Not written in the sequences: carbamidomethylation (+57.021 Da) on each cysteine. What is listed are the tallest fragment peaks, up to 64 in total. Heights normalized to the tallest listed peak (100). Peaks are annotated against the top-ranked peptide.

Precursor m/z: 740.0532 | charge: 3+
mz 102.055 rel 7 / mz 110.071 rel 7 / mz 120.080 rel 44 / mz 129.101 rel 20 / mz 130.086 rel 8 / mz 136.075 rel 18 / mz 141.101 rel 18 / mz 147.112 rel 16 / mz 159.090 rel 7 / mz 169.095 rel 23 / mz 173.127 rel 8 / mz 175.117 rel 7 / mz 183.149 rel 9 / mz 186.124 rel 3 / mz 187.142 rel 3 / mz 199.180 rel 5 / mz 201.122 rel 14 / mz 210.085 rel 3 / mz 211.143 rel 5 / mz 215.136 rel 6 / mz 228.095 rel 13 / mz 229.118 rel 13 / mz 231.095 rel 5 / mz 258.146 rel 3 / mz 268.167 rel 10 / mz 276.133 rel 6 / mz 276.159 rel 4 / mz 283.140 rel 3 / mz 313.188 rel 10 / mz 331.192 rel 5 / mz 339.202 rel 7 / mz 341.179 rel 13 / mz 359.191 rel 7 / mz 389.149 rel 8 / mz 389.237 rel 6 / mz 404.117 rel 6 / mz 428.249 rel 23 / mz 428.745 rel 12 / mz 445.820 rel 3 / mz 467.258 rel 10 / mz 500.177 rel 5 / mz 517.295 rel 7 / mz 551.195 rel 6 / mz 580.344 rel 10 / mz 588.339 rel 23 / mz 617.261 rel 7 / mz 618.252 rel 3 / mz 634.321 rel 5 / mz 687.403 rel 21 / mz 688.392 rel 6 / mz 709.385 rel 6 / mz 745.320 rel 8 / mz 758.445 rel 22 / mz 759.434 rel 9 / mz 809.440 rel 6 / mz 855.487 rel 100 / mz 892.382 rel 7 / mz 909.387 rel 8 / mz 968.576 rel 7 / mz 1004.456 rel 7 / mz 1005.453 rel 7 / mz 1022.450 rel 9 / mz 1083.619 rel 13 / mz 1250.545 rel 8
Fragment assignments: y1 = 147.11, y2 = 276.16, y3 = 389.24, y4 = 517.30, y5 = 588.34, y6 = 687.40, y7 = 758.45, y8 = 855.49, y8^2 = 428.25, y9 = 968.58, y10 = 1083.62, b4 = 359.19, b6 = 634.32, b8 = 909.39, b9 = 1022.45, y1-18 = 129.10, y1-17 = 130.09, y2-18 = 258.15, b3-18 = 228.10, b4-18 = 341.18, b9-18 = 1004.46, b9-17 = 1005.45, internal PA-28 = 141.10, internal PA = 169.10, internal SI-28 = 173.13, internal LP-28 = 183.15, internal SI = 201.12, internal LP = 211.14, internal DL = 229.12, internal PAV = 268.17, internal FQ = 276.13, internal AQL = 313.19, internal PAVA = 339.20, internal CDL = 389.15, internal PAVAQ = 467.26, internal PAVAQL = 580.34, imm E = 102.06, imm F = 120.08
Peptide: ASSIFQCDLLDLPAVAQLEK
Confidence: 99%
Modifications: only the fixed ones | Chemical formula: C98H160N24O32S | Calculated monoisotopic mass: 2217.1351 Da | Bonds covered: 14 of 19

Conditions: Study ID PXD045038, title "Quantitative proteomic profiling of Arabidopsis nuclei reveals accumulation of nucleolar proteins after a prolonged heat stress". The sample was sourced from Arabidopsis thaliana. The sample: strain: Col-0; material: seedling nuclei; time: 15-day-old seedlings; medium: MS medium with 1% sucrose; extract: nuclear protein extract. Protease: trypsin. What were the spectra measured on? Q Exactive Plus.